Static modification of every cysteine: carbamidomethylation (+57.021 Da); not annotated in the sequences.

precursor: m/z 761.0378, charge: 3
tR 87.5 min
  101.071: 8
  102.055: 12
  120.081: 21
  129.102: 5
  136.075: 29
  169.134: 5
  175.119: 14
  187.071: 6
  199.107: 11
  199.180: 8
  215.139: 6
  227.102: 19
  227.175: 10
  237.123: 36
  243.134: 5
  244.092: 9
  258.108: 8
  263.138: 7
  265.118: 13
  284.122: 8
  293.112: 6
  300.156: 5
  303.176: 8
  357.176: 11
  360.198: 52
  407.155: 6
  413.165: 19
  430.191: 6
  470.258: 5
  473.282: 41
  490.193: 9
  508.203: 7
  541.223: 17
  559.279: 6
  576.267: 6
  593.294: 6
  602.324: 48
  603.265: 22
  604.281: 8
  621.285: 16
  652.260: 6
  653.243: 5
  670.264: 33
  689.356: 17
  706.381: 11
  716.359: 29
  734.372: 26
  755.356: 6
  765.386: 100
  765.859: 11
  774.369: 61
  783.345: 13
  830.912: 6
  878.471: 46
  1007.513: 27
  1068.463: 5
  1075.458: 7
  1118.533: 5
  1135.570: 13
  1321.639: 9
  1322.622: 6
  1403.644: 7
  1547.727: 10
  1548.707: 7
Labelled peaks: y6 765.39, y13²⁺ 774.37, y3 360.20, y5 602.32, y7 878.47, y4 473.28, a2 237.12, PEGEQE internal 670.26, b7-H2O 716.36, immonium Y 136.08, y8 1007.51, b7 734.37, PE internal 227.10, PEGE internal 413.17, PEGEQ internal 541.22, b6 621.29, y1 175.12, b2 265.12, y9 1135.57, immonium E 102.06, y13-NH3²⁺ 765.86, GGEL internal 357.18, PE-CO internal 199.11, y13 1547.73, LL internal 227.18, y11 1321.64, GGE internal 244.09, b5-H2O 490.19, immonium Q 101.07, EQ internal 258.11, PEG internal 284.12, LL-CO internal 199.18, y2 303.18, b5 508.20, EL-CO internal 215.14, y9-H2O²⁺ 559.28, prec-NH3³⁺ 755.36, a6 593.29, YE internal 293.11, GE internal 187.07, y14²⁺ 830.91, YGGE internal 407.16, EL internal 243.13, GEL internal 300.16
Best hit: TYGGELLPEGEQELYELGQR
Chance of being right: 99%
Elemental formula: C100H153N25O36
Calculated mass: 2280.0910 Da
Precursor error: +0.2 ppm
Share of listed intensity explained: 83%
Bond coverage: 14 of 19
Precursor neutral mass: 2280.092 Da
Order not fixed by the main ion series: T1-Y2, G3-E5, P8-E9, G10-E11

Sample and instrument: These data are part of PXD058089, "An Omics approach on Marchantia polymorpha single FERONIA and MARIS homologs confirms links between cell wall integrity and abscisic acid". The sample was prepared from Marchantia polymorpha. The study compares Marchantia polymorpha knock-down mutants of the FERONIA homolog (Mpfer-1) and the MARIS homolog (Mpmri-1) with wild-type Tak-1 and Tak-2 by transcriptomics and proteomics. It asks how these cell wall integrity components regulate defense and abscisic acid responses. The protein sample was treated with trypsin for digestion. Run on Q Exactive Plus, fragmented with HCD.